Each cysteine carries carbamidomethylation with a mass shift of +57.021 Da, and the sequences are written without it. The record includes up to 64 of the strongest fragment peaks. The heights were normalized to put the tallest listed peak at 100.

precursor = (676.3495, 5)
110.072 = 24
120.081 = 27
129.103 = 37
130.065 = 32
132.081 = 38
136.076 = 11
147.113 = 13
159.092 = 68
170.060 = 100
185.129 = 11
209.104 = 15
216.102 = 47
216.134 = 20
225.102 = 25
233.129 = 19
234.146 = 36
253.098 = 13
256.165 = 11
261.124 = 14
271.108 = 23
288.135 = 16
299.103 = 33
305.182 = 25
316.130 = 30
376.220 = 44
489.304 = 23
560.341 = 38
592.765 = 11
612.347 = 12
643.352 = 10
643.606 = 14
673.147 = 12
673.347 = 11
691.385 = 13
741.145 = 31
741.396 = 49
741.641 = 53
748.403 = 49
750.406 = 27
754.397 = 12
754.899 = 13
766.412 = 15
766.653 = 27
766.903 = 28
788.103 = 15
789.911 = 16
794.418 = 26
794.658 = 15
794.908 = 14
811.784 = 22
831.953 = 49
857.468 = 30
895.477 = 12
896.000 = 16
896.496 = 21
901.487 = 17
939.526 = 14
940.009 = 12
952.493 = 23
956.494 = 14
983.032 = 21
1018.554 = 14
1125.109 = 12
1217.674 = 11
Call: WETPYMHALAAAASSKGGRVLEVGFGMAIAASK
How sure: almost certain
Molecular formula: C151H237N41O43S2
Theoretical neutral mass: 3376.7060 Da
Precursor error: +1.5 ppm
Matched intensity: 54%
Protein match: Guanidinoacetate N-methyltransferase (GAMT, Q14353)
Fragment assignments: 110.07 [imm H], 120.08 [imm F], 129.10 [y1-H2O], 136.08 [imm Y], 147.11 [y1], 159.09 [imm W], 185.13 [int AL], 209.10 [int HA], 216.13 [y2-H2O], 233.13 [int PY-CO], 234.15 [y2], 256.17 [int ALA], 261.12 [int PY], 288.14 [a2], 305.18 [y3], 316.13 [b2], 376.22 [y4], 489.30 [y5], 560.34 [y6], 691.39 [y7], 748.40 [y8], 750.41 [y24^3], 766.41 [y15-NH3^2], 788.10 [y25^3], 811.78 [y26^3], 831.95 [y17^2], 857.47 [y27^3], 895.48 [y9], 896.00 [y18^2], 896.50 [y18^2 M+1], 939.53 [y19^2], 952.49 [y10], 983.03 [y20^2], 1018.55 [y21^2], 1125.11 [y24^2]

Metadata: Taxonomy: Homo sapiens. The sample was digested using trypsin. Fragmentation by HCD.